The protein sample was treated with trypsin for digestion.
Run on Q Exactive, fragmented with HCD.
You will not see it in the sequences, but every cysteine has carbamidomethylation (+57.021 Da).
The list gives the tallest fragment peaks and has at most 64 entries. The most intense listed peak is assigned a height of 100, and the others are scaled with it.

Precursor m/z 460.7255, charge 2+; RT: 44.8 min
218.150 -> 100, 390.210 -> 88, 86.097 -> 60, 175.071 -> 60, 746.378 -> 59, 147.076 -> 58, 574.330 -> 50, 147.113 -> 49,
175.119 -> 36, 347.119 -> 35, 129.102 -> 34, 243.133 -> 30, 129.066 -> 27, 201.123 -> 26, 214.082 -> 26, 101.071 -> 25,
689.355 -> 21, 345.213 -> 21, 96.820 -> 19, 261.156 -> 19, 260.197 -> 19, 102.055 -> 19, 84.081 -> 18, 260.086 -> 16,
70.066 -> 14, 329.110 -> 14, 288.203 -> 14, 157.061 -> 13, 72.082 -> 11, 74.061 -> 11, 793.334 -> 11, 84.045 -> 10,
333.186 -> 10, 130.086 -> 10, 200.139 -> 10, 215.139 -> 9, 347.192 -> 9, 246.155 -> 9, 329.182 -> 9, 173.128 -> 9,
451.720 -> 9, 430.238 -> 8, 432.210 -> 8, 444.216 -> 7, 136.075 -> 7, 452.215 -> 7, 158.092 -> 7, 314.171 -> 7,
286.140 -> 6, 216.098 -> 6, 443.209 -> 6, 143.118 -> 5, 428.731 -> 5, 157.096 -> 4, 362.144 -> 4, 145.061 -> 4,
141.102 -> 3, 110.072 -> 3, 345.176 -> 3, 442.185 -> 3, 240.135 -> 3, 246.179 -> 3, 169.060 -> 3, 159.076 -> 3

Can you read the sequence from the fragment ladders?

Converting the precursor at m/z 460.7255 (2+) to neutral mass gives 919.436 Da.

y ions: C-terminus first, starting mass water plus a proton (19.018):
y1 175.119: +156.101 = R
y2 246.155: +71.036 = A
y3 333.186: +87.031 = S
y4 390.210: +57.024 = G
y6 574.330: +184.120 = a gap that fits A + L/I (order open)
y7 689.355: +115.025 = D
y8 746.378: +57.023 = G
From the end of the y ladder to the whole peptide (MH+): 174.07 = tentatively S + S

Reading from the N-terminal end, the b series starts at a proton (1.007):
b2 175.071: +174.064 = tentatively S + S
b4 347.119: +172.048 = a gap that fits D + G (order open)

These steps get as far as (174.064 Da)GD(184.120 Da)GSAR, leaving the gaps open.

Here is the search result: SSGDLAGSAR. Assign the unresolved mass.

174.064 = SS (calculated 174.064)
184.120 = LA (calculated 184.121)
Whole peptide: calculated 919.436 Da, measured 919.436.

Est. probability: 99%
Fragment matches: 175.12 (y1), 246.16 (y2), 333.19 (y3), 390.21 (y4), 574.33 (y6), 689.36 (y7), 345.18 (y7^2), 746.38 (y8), 175.07 (b2), 347.12 (b4), 158.09 (y1-NH3), 444.22 (y5-NH3), 157.06 (b2-H2O), 214.08 (b3-H2O), 329.11 (b4-H2O), 147.08 (a2), 451.72 (p-H2O^2), 452.22 (p-NH3^2), 101.07 (int. AG-CO), 129.07 (int. AG), 145.06 (int. SG), 159.08 (int. SA), 216.10 (int. AGS), 260.09 (int. SGD), 286.14 (int. GDL), 329.18 (int. LAGS), 86.10 (imm. L/I)